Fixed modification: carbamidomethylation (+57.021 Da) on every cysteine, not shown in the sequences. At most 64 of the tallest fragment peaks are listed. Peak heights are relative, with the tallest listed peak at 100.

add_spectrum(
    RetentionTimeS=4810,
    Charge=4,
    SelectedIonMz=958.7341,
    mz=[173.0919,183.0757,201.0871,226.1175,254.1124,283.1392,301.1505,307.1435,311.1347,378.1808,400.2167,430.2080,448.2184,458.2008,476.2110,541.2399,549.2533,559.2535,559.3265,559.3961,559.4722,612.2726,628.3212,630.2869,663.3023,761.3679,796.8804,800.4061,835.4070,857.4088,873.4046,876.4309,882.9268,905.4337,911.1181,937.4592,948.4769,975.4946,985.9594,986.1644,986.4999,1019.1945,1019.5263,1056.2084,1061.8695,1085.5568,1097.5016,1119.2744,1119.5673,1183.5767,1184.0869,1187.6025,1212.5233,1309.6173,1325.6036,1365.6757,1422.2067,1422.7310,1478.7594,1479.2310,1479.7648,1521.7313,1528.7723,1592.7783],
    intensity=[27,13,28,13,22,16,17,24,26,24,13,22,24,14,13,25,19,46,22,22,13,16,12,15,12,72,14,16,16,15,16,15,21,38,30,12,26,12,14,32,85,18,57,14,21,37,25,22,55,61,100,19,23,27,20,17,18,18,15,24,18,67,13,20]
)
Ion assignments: 173.09 a2+, 183.08 b2-H2O+, 201.09 b2+, 254.11 b3-H2O+, 283.14 int. PGQ, 301.15 int. TAQ, 307.14 y2+, 311.13 b4-H2O+, 378.18 y3+, 400.22 int. TAQV, 448.22 a5+, 458.20 b5-H2O+, 476.21 b5+, 549.25 y9++, 559.25 b6-H2O+, 628.32 y5+, 630.29 b7-H2O+, 663.30 y11++, 761.37 y13++, 796.88 y14++, 800.41 y7+, 857.41 b9-H2O+, 937.46 y8+, 948.48 y26+++, 985.96 y18++, 986.16 y27+++, 986.50 y27+++ M+1, 1019.19 y28+++, 1019.53 y28+++ M+1, 1061.87 y29+++, 1085.56 y30+++, 1097.50 y9+, 1183.58 y22++, 1184.09 y22++ M+1, 1212.52 y10+, 1325.60 y11+, 1365.68 y25++, 1422.21 y26++, 1478.76 y27++, 1521.73 y13+, 1592.78 y14+
Possible identities: {"EAAGFTAQVIILNHPGQISAGYAPVLDCHTAHIACK with an M+1 precursor": "90%"}
Mods: only the fixed ones | Monoisotopic mass: 3829.9032 Da | Intensity explained: 70% | Backbone bonds with an ion: 20 of 35 | Protein: Elongation factor 1-alpha 1 (EEF1A1, P68104) | Measured neutral mass: 3830.907 Da (M+1 peak) | Residues the ladder does not order: E1-A2, A3-F5, L12-H14, P15-I18, S19-Y22, P24-V25, T30-A31, H32-I33, C35-K36

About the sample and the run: The sample material stems from Homo sapiens. The sample: strain: NB4; material: cells; medium: RPMI-1640; method: label-free nanoLC-MS/MS, Q Exactive, Top10 HCD. Precursor fragmentation: HCD.